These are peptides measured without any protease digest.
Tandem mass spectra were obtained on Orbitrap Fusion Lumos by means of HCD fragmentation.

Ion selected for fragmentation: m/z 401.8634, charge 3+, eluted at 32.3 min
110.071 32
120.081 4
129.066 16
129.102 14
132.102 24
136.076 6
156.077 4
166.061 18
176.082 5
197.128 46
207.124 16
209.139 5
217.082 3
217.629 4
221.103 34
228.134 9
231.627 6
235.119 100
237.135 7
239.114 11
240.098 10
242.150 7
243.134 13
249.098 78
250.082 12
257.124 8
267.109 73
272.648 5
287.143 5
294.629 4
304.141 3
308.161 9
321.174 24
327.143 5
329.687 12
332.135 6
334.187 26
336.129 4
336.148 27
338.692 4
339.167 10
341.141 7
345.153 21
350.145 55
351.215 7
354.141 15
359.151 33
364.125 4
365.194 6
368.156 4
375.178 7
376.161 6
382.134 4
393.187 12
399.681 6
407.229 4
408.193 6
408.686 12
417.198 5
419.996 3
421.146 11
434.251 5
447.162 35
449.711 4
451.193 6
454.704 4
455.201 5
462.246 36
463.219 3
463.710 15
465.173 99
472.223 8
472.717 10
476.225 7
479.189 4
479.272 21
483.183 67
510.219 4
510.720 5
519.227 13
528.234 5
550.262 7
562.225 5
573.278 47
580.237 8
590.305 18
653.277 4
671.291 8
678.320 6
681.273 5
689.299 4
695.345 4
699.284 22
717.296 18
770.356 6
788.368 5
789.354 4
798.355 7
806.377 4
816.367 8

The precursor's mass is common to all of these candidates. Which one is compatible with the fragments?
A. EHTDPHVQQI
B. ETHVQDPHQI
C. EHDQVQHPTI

Best fit: A

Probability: 99%
Marked peaks: 132.102 y1 | 267.109 b2 | 368.156 b3 | 483.183 b4 | 580.237 b5 | 717.296 b6 | 359.151 b6++ | 816.367 b7 | 408.686 b7++ | 472.717 b8++ | 242.150 y2-H2O | 243.134 y2-NH3 | 249.098 b2-H2O | 350.145 b3-H2O | 465.173 b4-H2O | 562.225 b5-H2O | 699.284 b6-H2O | 798.355 b7-H2O | 399.681 b7-H2O++ | 463.710 b8-H2O++ | 528.234 b9-NH3++ | 239.114 a2 | 689.299 a6 | 788.368 a7 | 207.124 PH-CO internal | 209.139 HV-CO internal | 217.082 TD internal | 228.134 VQ internal | 235.119 PH internal | 237.135 HV internal | 257.124 QQ internal | 334.187 PHV internal | 336.129 HTD-H2O internal | 354.141 HTD internal | 365.194 HVQ internal | 451.193 HTDP internal | 462.246 PHVQ internal | 590.305 PHVQQ internal | 110.071 Imm-H